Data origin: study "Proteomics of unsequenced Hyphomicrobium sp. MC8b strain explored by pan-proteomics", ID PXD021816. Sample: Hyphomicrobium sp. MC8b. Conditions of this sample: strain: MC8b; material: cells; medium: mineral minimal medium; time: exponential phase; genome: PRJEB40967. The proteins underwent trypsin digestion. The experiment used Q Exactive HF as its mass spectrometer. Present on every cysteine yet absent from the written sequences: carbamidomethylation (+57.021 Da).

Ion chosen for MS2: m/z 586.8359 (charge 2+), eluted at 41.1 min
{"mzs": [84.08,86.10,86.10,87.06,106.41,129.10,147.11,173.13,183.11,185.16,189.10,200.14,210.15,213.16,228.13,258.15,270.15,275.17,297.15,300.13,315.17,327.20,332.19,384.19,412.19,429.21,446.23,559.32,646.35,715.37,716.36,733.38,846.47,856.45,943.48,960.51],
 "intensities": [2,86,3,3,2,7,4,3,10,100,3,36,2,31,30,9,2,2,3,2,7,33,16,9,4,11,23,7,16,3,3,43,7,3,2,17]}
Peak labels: 185.16 [a2]; 86.10 [immonium L/I]; 733.38 [y7]; 200.14 [internal IN-CO]; 327.20 [b3]; 213.16 [b2]; 228.13 [internal IN]; 446.23 [y4]; 960.51 [y9]; 332.19 [y3]; 646.35 [y6]; 429.21 [y4-NH3]; 258.15 [y2-NH3]; 315.17 [y3-NH3]; 129.10 [y1-H2O]; 846.47 [y8]; 559.32 [y5]; 147.11 [y1]; 716.36 [y7-NH3]; 87.06 [immonium N]; 715.37 [y7-H2O]; 943.48 [y9-NH3]; 300.13 [internal NGQ]; 275.17 [y2]; 84.08 [immonium K-NH3]
Peptide: VINISSINGQK
Assignment confidence: 99%
Precursor error: +1.0 ppm; Explained intensity: 92%; Bond coverage: 9 of 10; Residues the ladder does not order: V1-I2